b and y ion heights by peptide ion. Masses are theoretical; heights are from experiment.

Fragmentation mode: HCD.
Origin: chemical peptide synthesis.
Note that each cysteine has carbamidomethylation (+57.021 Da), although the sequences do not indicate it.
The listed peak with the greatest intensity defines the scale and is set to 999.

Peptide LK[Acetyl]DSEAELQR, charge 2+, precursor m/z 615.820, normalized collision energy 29
MZ = 175.12 rel = 50 annotation = y1 / MZ = 284.20 rel = 300 annotation = b2 / MZ = 303.18 rel = 40 annotation = y2 / MZ = 399.22 rel = 110 annotation = b3 / MZ = 416.26 rel = 90 annotation = y3 /
MZ = 486.26 rel = 20 annotation = b4 / MZ = 545.30 rel = 70 annotation = y4 / MZ = 559.28 rel = 130 annotation = y9++ / MZ = 616.34 rel = 270 annotation = y5 / MZ = 745.38 rel = 90 annotation = y6 /
MZ = 815.38 rel = 20 annotation = b7 / MZ = 832.42 rel = 290 annotation = y7 / MZ = 947.44 rel = 999 annotation = y8 / MZ = 1117.55 rel = 70 annotation = y9

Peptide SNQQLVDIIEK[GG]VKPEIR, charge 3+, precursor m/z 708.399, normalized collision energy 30
MZ = 175.12 rel = 150 annotation = y1 / MZ = 202.08 rel = 220 annotation = b2 / MZ = 288.20 rel = 200 annotation = y2 / MZ = 330.14 rel = 220 annotation = b3 / MZ = 458.20 rel = 110 annotation = b4 /
MZ = 492.30 rel = 70 annotation = y7++ / MZ = 514.30 rel = 470 annotation = y4 / MZ = 556.82 rel = 140 annotation = y8++ / MZ = 571.28 rel = 110 annotation = b5 / MZ = 613.37 rel = 210 annotation = y9++ /
MZ = 642.39 rel = 220 annotation = y5 / MZ = 669.91 rel = 220 annotation = y10++ / MZ = 727.42 rel = 899 annotation = y11++ / MZ = 741.46 rel = 100 annotation = y6 / MZ = 776.96 rel = 999 annotation = y12++ /
MZ = 833.50 rel = 879 annotation = y13++ / MZ = 897.53 rel = 450 annotation = y14++ / MZ = 961.56 rel = 100 annotation = y15++ / MZ = 983.60 rel = 70 annotation = y7 / MZ = 1112.64 rel = 140 annotation = y8 /
MZ = 1225.73 rel = 100 annotation = y9

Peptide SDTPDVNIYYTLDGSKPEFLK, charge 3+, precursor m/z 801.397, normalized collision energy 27
MZ = 147.11 rel = 121 annotation = y1 / MZ = 203.07 rel = 405 annotation = b2 / MZ = 260.20 rel = 40 annotation = y2 / MZ = 304.11 rel = 270 annotation = b3 / MZ = 407.27 rel = 40 annotation = y3 /
MZ = 453.26 rel = 94 annotation = y8++ / MZ = 567.31 rel = 27 annotation = y10++ / MZ = 615.26 rel = 27 annotation = b6 / MZ = 617.84 rel = 54 annotation = y11++ / MZ = 633.36 rel = 230 annotation = y5 /
MZ = 699.37 rel = 121 annotation = y12++ / MZ = 761.46 rel = 40 annotation = y6 / MZ = 780.90 rel = 270 annotation = y13++ / MZ = 837.44 rel = 162 annotation = y14++ / MZ = 848.49 rel = 27 annotation = y7 /
MZ = 885.42 rel = 94 annotation = b16++ / MZ = 894.46 rel = 405 annotation = y15++ / MZ = 905.51 rel = 203 annotation = y8 / MZ = 944.00 rel = 270 annotation = y16++ / MZ = 1001.51 rel = 297 annotation = y17++ /
MZ = 1020.54 rel = 203 annotation = y9 / MZ = 1050.04 rel = 999 annotation = y18++ / MZ = 1100.56 rel = 108 annotation = y19++ / MZ = 1133.62 rel = 135 annotation = y10 / MZ = 1234.67 rel = 121 annotation = y11 /
MZ = 1397.73 rel = 162 annotation = y12 / MZ = 1560.79 rel = 176 annotation = y13

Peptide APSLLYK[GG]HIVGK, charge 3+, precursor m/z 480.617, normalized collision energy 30
MZ = 147.11 rel = 122 annotation = y1 / MZ = 169.10 rel = 265 annotation = b2 / MZ = 204.13 rel = 489 annotation = y2 / MZ = 256.13 rel = 82 annotation = b3 / MZ = 277.18 rel = 41 annotation = y5++ /
MZ = 303.20 rel = 306 annotation = y3 / MZ = 369.21 rel = 20 annotation = b4 / MZ = 398.25 rel = 61 annotation = y6++ / MZ = 416.29 rel = 143 annotation = y4 / MZ = 479.78 rel = 326 annotation = y7++ /
MZ = 482.30 rel = 20 annotation = b5 / MZ = 536.32 rel = 551 annotation = y8++ / MZ = 553.35 rel = 245 annotation = y5 / MZ = 592.86 rel = 326 annotation = y9++ / MZ = 618.86 rel = 41 annotation = b10++ /
MZ = 636.38 rel = 999 annotation = y10++ / MZ = 684.90 rel = 326 annotation = y11++ / MZ = 795.48 rel = 143 annotation = y6 / MZ = 958.55 rel = 204 annotation = y7 / MZ = 1071.63 rel = 102 annotation = y8

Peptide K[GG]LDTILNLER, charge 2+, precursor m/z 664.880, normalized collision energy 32
MZ = 175.12 rel = 80 annotation = y1 / MZ = 304.16 rel = 50 annotation = y2 / MZ = 356.23 rel = 120 annotation = b2 / MZ = 417.25 rel = 50 annotation = y3 / MZ = 471.26 rel = 100 annotation = b3 /
MZ = 531.29 rel = 150 annotation = y4 / MZ = 572.30 rel = 30 annotation = b4 / MZ = 644.37 rel = 320 annotation = y5 / MZ = 685.39 rel = 50 annotation = b5 / MZ = 757.46 rel = 170 annotation = y6 /
MZ = 798.47 rel = 20 annotation = b6 / MZ = 858.50 rel = 310 annotation = y7 / MZ = 912.51 rel = 20 annotation = b7 / MZ = 973.53 rel = 999 annotation = y8 / MZ = 1025.60 rel = 10 annotation = b8 /
MZ = 1086.62 rel = 270 annotation = y9

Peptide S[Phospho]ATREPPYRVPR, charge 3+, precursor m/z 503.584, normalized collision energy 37
MZ = 175.12 rel = 90 annotation = y1 / MZ = 264.17 rel = 10 annotation = y4++ / MZ = 272.17 rel = 110 annotation = y2 / MZ = 371.24 rel = 100 annotation = y3 / MZ = 394.23 rel = 70 annotation = y6++ /
MZ = 442.76 rel = 999 annotation = y7++ / MZ = 507.28 rel = 100 annotation = y8++ / MZ = 787.46 rel = 20 annotation = y6